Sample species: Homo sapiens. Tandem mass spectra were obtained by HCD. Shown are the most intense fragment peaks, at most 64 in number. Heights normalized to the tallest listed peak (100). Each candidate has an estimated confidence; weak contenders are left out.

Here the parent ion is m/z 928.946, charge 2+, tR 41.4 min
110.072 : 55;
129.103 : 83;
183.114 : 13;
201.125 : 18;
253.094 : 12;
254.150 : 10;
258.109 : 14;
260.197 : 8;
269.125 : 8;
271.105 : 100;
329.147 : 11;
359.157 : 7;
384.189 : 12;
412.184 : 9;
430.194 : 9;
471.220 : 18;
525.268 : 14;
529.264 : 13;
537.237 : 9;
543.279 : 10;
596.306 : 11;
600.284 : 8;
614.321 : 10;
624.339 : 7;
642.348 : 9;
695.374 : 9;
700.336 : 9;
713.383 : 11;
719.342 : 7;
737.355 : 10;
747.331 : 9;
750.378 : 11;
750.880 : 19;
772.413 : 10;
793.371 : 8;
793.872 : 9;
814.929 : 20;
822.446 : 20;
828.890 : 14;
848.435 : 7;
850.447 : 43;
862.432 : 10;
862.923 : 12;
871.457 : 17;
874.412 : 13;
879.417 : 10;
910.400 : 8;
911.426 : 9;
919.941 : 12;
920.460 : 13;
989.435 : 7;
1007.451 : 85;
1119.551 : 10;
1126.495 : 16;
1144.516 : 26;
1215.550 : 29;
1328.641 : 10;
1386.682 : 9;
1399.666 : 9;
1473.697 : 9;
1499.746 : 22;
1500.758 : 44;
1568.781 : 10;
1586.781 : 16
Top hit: VTAGEALAHPYFESLHD (99%)
Modified residues: none
Elemental formula: C84H121N21O27
Calculated monoisotopic mass: 1855.8741 Da
Intensity explained: 65%
Bond coverage: 14 of 16
Protein: Mitogen-activated protein kinase 12 (MAPK12, P53778)
Protein's organism: Homo sapiens
Stretches of unproven order: G4-E5, F12-E13
Labelled peaks:
ion	m/z
y2	271.105
y8	1007.451
Imm-H	110.072
b9	850.447
y10	1215.550
y9	1144.516
a9	822.446
y4	471.220
b2	201.125
b15	1586.781
y9-H2O	1126.495
y15++	828.890
int AGE	258.109
b2-H2O	183.114
b6	529.264
y2-H2O	253.094
y3	384.189
precursor-H2O++	919.941
int AGEA	329.147
b8	713.383
b14++	737.355
y16++	879.417
b3-H2O	254.150
b15-H2O	1568.781
b16++	862.432
y11	1328.641
int PYFE	537.237
y12	1399.666
b8-H2O	695.374
b13	1386.682
y14++ 13C	793.872
y6	747.331
b14	1473.697
b7	642.348
y12++	700.336
y7	910.400
y14++	793.371
y8-H2O	989.435
int TAGE	359.157
b7-H2O	624.339